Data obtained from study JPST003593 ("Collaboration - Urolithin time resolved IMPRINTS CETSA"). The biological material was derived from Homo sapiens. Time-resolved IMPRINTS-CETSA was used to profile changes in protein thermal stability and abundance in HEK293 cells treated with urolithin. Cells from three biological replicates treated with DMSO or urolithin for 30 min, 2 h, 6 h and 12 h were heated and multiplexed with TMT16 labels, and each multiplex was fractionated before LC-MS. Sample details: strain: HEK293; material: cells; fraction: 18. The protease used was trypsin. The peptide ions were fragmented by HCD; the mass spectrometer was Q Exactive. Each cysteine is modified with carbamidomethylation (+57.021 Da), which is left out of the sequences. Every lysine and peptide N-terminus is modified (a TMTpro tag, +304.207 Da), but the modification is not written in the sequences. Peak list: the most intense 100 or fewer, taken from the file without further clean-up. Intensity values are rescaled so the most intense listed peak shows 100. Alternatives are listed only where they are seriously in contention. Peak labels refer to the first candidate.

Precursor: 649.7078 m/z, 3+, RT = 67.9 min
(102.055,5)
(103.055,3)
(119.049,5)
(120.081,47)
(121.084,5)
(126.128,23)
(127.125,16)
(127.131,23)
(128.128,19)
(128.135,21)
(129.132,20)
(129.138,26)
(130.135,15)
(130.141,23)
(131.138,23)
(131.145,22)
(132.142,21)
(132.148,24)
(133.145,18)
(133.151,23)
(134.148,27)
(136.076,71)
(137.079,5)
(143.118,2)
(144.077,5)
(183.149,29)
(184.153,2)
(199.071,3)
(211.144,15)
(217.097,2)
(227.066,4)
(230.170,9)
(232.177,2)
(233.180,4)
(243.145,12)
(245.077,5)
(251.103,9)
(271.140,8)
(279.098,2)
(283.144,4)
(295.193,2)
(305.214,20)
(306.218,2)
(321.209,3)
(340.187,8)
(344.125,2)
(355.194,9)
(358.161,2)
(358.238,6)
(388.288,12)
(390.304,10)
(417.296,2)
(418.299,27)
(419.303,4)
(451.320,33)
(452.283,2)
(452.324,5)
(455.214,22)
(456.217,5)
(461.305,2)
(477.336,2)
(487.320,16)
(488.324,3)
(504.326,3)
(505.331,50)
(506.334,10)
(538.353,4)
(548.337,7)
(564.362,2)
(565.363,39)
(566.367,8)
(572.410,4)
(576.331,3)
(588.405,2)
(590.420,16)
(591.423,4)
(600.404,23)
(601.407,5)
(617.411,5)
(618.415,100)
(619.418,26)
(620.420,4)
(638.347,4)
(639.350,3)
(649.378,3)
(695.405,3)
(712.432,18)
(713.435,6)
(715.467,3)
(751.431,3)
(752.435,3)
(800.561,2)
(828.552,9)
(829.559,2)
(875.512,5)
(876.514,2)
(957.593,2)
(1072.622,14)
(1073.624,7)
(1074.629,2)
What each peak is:
| m/z | ion |
|---|---|
| 451.320 | y1 |
| 565.363 | y2 |
| 712.432 | y3 |
| 418.299 | b1 |
| 505.331 | b2 |
| 618.415 | b3 |
| 715.467 | b4 |
| 828.552 | b5 |
| 957.593 | b6 |
| 1072.622 | b7 |
| 548.337 | y2-NH3 |
| 695.405 | y3-NH3 |
| 487.320 | b2-H2O |
| 600.404 | b3-H2O |
| 390.304 | a1 |
| 477.336 | a2 |
| 590.420 | a3 |
| 800.561 | a5 |
| 183.149 | LP-CO internal |
| 211.144 | LP internal |
| 227.066 | ED-H2O internal |
| 245.077 | ED internal |
| 251.103 | DY-CO internal |
| 279.098 | DY internal |
| 340.187 | PIE internal |
| 358.161 | IED internal |
| 455.214 | PIED internal |
| 102.055 | immonium E |
| 120.081 | immonium F |
| 136.076 | immonium Y |
| 305.214 | tag ion |
| 126.128 | tag reporter |
| 127.125 | tag reporter |
| 127.131 | tag reporter |
| 128.128 | tag reporter |
| 128.135 | tag reporter |
| 129.132 | tag reporter |
| 129.138 | tag reporter |
| 130.135 | tag reporter |
| 130.141 | tag reporter |
| 131.138 | tag reporter |
| 131.145 | tag reporter |
| 132.142 | tag reporter |
| 132.148 | tag reporter |
| 133.145 | tag reporter |
| 133.151 | tag reporter |
| 134.148 | tag reporter |
| 121.084 | immonium F+i |
| 137.079 | immonium Y+i |
| 184.153 | LP-CO internal+i |
| 306.218 | tag ion+i |
| 419.303 | b1+i |
| 452.324 | y1+i |
| 456.217 | PIED internal+i |
| 488.324 | b2-H2O+i |
| 506.334 | b2+i |
| 566.367 | y2+i |
| 591.423 | a3+i |
| 601.407 | b3-H2O+i |
| 619.418 | b3+i |
| 620.420 | b3+2i |
| 713.435 | y3+i |
| 829.559 | b5+i |
| 1073.624 | b7+i |
| 1074.629 | b7+2i |
Candidate peptides:
1. ISLPIEDYFNK (99%)
Modified residues: only the fixed ones
Theoretical neutral mass: 1946.1010 Da
Precursor mass error: +0.3 ppm
Share of listed intensity explained: 88%
Taxon: Homo sapiens
Residues whose order the peaks leave open: none